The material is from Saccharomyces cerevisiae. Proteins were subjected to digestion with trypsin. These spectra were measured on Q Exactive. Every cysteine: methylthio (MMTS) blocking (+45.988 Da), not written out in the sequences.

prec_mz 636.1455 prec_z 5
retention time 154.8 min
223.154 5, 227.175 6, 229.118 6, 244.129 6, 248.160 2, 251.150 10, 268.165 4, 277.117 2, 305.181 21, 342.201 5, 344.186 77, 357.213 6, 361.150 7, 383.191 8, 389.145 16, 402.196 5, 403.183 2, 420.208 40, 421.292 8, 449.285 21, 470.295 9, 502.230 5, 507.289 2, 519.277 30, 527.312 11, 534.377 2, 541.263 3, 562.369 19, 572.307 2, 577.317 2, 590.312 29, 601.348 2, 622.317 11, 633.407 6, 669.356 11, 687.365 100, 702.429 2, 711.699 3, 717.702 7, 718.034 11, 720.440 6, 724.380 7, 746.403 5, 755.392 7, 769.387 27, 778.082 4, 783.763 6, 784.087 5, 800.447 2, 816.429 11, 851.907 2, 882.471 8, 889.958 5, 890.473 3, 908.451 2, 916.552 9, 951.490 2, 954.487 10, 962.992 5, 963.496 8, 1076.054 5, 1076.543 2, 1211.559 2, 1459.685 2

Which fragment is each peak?
248.160 = y2; 305.181 = y3; 420.208 = y4; 519.277 = y5; 590.312 = y6; 687.365 = y7; 344.186 = y7²⁺; 800.447 = y8; 449.285 = b4; 562.369 = b5; 633.407 = b6; 720.440 = b7; 916.552 = b9; 527.312 = b10²⁺; 816.429 = b15²⁺; 889.958 = b16²⁺; 954.487 = b17²⁺; 1076.054 = b19²⁺; 717.702 = b19³⁺; 755.392 = b20³⁺; 402.196 = y4-H2O; 403.183 = y4-NH3; 572.307 = y6-H2O; 669.356 = y7-H2O; 702.429 = b7-H2O; 421.292 = a4; 534.377 = a5; 223.154 = LH-CO internal; 227.175 = LL internal; 229.118 = DL internal; 244.129 = KD internal; 251.150 = LH internal; 268.165 = PAV internal; 277.117 = FE internal; 342.201 = DLL internal; 357.213 = KDL internal; 383.191 = PAVN[Deamidated] internal; 470.295 = KDLL internal; 541.263 = PAVN[Deamidated]GT internal; 718.034 = b19³⁺ M+1

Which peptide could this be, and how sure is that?
VVLHIASPVHFNTTDFEKDLLIPAVN[Deamidated]GTK (0.99)

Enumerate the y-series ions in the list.
y2, y3, y4, y5, y6, y7 and y8.

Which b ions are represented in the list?
b4, b5, b6, b7, b9, b10, b15, b16, b17, b19 and b20.

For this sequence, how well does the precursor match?
m/z calculated: 636.1456. Resulting error: -0.2 ppm.

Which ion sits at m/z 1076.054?
m/z: 1076.054 | Ion: b19²⁺ | Description: the first 19 residues (VVLHIASPVHFNTTDFEKD), charge 2+